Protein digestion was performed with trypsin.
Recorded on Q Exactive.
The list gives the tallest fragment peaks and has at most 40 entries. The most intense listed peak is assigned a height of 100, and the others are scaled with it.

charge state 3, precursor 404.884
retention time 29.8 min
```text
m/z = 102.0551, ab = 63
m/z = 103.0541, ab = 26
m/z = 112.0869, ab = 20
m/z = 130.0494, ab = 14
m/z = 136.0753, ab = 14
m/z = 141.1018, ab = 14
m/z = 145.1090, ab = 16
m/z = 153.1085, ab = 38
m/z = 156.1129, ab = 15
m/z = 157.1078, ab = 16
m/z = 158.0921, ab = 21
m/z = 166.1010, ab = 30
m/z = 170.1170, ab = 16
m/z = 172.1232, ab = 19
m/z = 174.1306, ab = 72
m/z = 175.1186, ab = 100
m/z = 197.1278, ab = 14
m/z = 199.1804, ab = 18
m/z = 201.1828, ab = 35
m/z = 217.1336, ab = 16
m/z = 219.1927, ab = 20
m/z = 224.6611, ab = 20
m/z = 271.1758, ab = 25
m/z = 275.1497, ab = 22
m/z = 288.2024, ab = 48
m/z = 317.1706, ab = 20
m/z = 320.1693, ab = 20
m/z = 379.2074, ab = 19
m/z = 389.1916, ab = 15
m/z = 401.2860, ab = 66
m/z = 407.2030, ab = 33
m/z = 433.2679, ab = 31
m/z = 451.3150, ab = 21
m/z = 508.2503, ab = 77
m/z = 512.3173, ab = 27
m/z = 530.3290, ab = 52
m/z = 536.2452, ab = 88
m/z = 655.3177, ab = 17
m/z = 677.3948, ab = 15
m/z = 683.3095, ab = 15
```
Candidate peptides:
1. RYSEFELLR, 99%
PTMs: none | Theoretical neutral mass: 1211.6299 Da | Precursor neutral mass: 1211.630 Da | Residues the ladder does not order: R1-Y2
Matched peaks: 175.1186 is y1; 288.2024 is y2; 401.2860 is y3; 530.3290 is y4; 677.3948 is y5; 320.1693 is b2; 407.2030 is b3; 536.2452 is b4; 683.3095 is b5; 157.1078 is y1-H2O; 158.0921 is y1-NH3; 271.1758 is y2-NH3; 512.3173 is y4-H2O; 389.1916 is b3-H2O; 379.2074 is a3; 508.2503 is a4; 655.3177 is a5; 102.0551 is imm. E; 112.0869 is imm. R-NH3; 136.0753 is imm. Y